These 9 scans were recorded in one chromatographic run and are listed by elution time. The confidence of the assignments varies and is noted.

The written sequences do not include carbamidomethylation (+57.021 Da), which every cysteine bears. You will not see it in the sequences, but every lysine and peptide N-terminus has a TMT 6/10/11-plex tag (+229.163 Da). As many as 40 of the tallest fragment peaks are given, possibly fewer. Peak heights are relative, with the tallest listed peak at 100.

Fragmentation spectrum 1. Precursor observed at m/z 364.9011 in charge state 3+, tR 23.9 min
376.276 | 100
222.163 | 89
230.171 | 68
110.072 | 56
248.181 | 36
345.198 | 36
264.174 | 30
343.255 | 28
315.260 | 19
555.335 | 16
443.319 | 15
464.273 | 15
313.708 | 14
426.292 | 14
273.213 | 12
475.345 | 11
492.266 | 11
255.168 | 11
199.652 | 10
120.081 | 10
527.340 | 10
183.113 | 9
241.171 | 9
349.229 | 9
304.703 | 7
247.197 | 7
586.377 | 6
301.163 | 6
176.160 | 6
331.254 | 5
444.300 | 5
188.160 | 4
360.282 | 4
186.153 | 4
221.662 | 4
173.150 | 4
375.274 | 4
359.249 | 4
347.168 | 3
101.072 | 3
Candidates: no confident match
Neutral mass: 1091.681 Da

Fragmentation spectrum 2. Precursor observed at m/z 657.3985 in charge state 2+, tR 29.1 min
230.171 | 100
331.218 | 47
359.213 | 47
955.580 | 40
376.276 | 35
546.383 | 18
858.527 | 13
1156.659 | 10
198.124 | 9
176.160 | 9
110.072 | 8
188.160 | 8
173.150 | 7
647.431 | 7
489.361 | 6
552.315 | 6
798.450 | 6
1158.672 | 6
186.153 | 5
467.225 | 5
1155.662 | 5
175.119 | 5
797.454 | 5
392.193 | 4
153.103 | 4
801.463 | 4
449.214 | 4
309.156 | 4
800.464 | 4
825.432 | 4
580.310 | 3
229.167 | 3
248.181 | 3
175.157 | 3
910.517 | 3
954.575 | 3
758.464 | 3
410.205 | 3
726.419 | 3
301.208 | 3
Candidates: unidentified
Neutral mass: 1312.782 Da

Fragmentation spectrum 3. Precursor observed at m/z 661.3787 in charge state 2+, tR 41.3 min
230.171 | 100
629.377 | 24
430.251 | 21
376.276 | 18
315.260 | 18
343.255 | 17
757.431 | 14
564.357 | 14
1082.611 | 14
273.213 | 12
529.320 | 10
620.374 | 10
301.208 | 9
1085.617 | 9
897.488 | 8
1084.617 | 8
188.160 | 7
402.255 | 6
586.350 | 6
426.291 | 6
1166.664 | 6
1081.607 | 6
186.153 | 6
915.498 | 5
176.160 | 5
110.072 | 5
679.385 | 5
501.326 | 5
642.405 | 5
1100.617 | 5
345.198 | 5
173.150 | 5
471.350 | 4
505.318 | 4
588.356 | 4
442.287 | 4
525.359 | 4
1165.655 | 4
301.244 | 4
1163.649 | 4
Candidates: not identified
Neutral mass: 1320.743 Da
Some peaks fit a peptide that may have been co-isolated: AEVLDSTK (2+), giving y1 376.276, b2 430.251, b3 529.320, y3 564.357, b4 642.405, y4 679.385, b5 757.431

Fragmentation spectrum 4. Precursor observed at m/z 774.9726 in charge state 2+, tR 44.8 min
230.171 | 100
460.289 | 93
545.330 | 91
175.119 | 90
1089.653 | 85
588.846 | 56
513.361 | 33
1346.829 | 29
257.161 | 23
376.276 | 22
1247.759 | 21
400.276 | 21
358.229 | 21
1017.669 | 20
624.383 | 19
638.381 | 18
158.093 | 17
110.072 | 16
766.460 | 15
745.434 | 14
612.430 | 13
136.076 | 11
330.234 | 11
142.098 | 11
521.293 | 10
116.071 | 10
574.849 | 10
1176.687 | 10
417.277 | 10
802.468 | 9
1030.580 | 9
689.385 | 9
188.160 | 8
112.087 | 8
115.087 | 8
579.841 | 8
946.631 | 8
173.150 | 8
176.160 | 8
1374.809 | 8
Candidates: none found
Neutral mass: 1547.931 Da

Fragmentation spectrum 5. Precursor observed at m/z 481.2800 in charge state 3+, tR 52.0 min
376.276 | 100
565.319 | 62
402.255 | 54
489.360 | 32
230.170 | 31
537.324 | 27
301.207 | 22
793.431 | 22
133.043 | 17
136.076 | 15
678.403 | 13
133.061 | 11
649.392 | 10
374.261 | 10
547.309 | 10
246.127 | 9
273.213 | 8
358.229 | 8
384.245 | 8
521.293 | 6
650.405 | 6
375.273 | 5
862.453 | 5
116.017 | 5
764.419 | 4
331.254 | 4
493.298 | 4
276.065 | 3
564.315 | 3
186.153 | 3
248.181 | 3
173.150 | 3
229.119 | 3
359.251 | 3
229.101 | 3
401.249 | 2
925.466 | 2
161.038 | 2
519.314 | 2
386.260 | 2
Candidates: unknown
Neutral mass: 1440.818 Da

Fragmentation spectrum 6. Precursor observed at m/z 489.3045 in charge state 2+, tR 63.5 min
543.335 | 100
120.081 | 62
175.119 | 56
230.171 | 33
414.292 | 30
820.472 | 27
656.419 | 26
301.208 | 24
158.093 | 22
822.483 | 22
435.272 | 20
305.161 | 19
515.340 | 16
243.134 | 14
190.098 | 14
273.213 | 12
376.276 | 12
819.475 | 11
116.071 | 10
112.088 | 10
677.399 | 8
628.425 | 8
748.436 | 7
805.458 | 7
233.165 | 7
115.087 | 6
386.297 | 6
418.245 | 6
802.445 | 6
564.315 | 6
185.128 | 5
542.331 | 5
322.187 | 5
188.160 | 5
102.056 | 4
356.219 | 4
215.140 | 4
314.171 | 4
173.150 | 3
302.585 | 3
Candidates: unknown
Neutral mass: 976.594 Da

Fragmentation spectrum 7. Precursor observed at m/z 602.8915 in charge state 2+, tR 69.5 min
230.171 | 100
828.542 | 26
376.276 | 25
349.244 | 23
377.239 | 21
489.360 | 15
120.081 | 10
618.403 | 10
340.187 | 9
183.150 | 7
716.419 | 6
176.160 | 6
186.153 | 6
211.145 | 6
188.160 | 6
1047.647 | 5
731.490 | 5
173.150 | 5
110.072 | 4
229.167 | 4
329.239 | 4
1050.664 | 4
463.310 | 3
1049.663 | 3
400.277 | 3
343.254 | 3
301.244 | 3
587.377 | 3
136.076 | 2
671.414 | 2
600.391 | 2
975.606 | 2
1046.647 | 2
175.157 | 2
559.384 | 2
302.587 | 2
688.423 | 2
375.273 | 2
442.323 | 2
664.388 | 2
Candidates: unassigned
Neutral mass: 1203.768 Da

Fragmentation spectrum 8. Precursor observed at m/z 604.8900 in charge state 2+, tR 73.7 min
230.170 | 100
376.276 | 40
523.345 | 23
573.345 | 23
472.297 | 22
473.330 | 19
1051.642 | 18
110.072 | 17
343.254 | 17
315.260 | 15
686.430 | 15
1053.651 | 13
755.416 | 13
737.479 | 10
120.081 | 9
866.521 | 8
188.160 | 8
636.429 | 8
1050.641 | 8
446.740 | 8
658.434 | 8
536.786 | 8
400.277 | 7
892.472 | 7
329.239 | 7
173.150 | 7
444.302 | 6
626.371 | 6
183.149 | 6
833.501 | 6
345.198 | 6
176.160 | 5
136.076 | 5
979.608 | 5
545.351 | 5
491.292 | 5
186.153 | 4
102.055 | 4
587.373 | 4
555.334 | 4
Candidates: none found
Neutral mass: 1207.765 Da

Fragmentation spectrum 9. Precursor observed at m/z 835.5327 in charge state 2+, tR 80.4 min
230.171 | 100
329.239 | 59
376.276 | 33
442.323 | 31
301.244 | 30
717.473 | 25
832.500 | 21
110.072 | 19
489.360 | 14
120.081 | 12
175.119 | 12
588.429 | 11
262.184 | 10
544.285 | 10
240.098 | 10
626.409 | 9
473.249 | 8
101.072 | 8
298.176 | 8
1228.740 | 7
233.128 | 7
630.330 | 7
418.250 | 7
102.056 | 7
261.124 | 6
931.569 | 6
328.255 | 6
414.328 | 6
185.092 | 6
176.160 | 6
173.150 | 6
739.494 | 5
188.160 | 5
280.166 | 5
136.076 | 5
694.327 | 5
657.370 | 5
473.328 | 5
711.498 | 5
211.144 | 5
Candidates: unidentified
Neutral mass: 1669.051 Da

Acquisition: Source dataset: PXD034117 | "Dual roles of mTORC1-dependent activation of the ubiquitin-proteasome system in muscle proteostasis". The analysed material came from Mus musculus. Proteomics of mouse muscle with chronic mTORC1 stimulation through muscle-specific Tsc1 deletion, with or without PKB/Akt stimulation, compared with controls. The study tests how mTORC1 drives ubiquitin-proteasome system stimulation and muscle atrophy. Experimental condition: material: skeletal muscle. The enzyme used for digestion was trypsin. The mass spectrometer used for acquisition was Q Exactive HF.